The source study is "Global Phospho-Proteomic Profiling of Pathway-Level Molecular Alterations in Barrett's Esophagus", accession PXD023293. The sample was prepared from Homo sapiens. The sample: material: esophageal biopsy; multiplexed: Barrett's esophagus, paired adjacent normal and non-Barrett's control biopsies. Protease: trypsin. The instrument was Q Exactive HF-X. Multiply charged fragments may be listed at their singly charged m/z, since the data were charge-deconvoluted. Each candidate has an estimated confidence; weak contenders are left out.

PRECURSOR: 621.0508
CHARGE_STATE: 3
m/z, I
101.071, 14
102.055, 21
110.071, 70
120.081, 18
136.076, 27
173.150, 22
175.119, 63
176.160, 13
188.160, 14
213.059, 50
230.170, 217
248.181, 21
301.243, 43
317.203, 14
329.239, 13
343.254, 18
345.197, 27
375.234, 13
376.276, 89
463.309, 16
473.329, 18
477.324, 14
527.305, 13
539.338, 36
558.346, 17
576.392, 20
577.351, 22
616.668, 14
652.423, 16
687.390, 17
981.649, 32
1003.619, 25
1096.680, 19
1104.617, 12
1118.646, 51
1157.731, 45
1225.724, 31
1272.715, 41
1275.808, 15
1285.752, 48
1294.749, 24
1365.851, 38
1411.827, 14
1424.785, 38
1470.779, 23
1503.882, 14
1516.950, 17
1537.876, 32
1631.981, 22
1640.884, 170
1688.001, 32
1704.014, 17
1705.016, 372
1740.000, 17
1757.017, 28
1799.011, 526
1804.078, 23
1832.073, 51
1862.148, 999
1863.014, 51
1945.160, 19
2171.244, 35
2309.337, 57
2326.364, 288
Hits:
#1 (+229.16)-DLQGGIK(+229.16)DLSK(+229.16): 0.90
Mods: a TMT 6/10/11-plex tag on the N-terminus, a TMT 6/10/11-plex tag on K7 and a TMT 6/10/11-plex tag on K11
Elemental formula: C74[13C]12H148N17[15N]3O24
Monoisotopic mass: 1860.1289 Da
Intensity explained: 12%
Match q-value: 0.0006
Order not shown by the fragments: L2-Q3, G4-D8
Peak annotations:
230.170: intact tag
376.276: y1
1285.752: b8
345.197: b1
577.351: b7-NH3(2+)
576.392: y3
558.346: a3
1516.950: y10
463.309: y2
1275.808: y8
317.203: a1
101.071: imm Q